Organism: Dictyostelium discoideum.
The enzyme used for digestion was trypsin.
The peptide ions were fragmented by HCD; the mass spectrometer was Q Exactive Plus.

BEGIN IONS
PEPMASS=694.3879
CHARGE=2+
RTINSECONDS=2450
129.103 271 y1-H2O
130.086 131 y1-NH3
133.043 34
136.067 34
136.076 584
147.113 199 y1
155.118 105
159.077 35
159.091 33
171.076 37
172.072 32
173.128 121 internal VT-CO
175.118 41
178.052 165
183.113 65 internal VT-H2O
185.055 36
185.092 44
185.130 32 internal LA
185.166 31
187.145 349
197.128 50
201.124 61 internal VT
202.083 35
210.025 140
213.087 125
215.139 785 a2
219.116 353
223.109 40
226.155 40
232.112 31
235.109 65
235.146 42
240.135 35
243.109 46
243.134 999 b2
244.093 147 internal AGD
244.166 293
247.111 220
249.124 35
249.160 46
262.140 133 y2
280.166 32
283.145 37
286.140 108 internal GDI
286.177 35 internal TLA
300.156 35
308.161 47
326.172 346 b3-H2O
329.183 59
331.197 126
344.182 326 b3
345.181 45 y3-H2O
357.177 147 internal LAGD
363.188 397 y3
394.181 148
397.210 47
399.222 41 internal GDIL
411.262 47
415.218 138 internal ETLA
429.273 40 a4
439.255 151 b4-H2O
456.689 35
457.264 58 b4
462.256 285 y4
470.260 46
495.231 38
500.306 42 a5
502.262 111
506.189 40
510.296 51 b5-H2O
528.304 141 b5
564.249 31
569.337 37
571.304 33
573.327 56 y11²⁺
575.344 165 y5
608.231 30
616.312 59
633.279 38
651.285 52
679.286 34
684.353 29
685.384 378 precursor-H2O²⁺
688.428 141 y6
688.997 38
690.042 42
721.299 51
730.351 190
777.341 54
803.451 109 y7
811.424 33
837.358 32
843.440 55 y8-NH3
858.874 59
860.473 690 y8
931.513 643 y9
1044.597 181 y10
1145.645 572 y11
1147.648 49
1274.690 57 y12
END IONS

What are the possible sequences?
IETLAGDILVTDK
Conf.: firm, 99%
Lower-ranked matches: none in contention

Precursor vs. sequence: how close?
The error is +0.5 ppm relative to the theoretical m/z of 694.3876.

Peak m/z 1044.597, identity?
m/z 1044.597 is labelled y10, which refers to the last 10 residues (LAGDILVTDK), charge 1+.

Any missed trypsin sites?
There are none.

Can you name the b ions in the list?
b2, b3, b4 and b5.